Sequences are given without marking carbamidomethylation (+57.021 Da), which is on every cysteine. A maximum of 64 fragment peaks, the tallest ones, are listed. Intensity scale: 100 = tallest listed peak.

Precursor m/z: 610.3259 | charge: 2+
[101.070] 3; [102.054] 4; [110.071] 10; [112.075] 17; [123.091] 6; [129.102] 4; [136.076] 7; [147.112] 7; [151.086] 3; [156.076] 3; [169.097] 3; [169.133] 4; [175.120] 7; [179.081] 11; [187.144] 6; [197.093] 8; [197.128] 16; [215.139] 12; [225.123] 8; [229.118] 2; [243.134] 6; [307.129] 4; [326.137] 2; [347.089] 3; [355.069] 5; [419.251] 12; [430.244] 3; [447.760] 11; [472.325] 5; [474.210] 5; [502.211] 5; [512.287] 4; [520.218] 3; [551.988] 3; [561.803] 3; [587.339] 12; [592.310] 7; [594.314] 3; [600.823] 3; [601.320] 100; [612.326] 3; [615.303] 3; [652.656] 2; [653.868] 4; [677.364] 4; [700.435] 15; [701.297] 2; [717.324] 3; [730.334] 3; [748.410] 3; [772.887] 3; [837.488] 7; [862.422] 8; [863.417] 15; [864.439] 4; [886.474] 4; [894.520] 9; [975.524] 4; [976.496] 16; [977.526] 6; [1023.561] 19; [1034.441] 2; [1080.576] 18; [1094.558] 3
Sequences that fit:
1) [Acetyl]-PGEGHLDALLR (99%)
PTMs: acetylation on the N-terminus
Theoretical neutral mass: 1218.6357 Da
Mass error: +1.3 ppm
Explained intensity: 55%
Bonds covered: 7 of 10
From protein: Puromycin-sensitive aminopeptidase (NPEPPS, P55786)
Residues: 696-706
Annotation: parent-18^2+ = 601.320, y9 = 1023.561, y10 = 1080.576, a1 = 112.075, y6 = 700.435, y7^2+ = 419.251, y8^2+ = 447.760, b2-18 = 179.081, Imm-H = 110.071, y8 = 894.520, b2 = 197.093, y7 = 837.488, y1 = 175.120, b5-18 = 502.211, y4 = 472.325, Imm-E = 102.054, y9^2+ = 512.287, b5 = 520.218, a2 = 169.097, b3 = 326.137, internal LD = 229.118

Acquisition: The analysed material came from Homo sapiens. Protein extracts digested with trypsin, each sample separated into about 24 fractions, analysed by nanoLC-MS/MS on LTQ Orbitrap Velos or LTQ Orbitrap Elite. Enzymatic digestion was performed using trypsin. Fragmented using HCD.